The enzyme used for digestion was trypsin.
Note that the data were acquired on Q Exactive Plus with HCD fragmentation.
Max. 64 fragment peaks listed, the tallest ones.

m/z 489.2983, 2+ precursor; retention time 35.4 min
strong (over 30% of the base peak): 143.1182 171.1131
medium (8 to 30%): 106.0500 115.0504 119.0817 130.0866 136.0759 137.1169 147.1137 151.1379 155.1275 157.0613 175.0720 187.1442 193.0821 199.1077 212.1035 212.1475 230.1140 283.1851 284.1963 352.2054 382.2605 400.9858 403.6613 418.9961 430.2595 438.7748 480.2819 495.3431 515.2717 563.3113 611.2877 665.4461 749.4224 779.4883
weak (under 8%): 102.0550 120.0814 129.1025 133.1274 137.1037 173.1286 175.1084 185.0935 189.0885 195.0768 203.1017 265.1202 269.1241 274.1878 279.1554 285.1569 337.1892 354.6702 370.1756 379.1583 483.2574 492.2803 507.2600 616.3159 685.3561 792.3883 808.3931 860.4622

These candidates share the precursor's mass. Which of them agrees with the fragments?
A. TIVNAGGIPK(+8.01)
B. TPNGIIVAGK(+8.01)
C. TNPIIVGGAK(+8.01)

Option B: TPNGIIVAGK(+8.01). Compare the matched b and y ions: 2 for A, 11 for B and 4 for C.

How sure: very strong
Fragment ions:
a2 171.1131
y8 779.4883
y9 2+ 438.7748
y3 283.1851
y2 212.1475
b8-NH3 749.4224
y7 665.4461
y1-H2O 137.1169
y5 495.3431
y4 382.2605
b2 199.1077
y1 155.1275
int(GII) 284.1963
y9-NH3 2+ 430.2595
b4 370.1756
a3 285.1569
b5 483.2574
int(PNG) 269.1241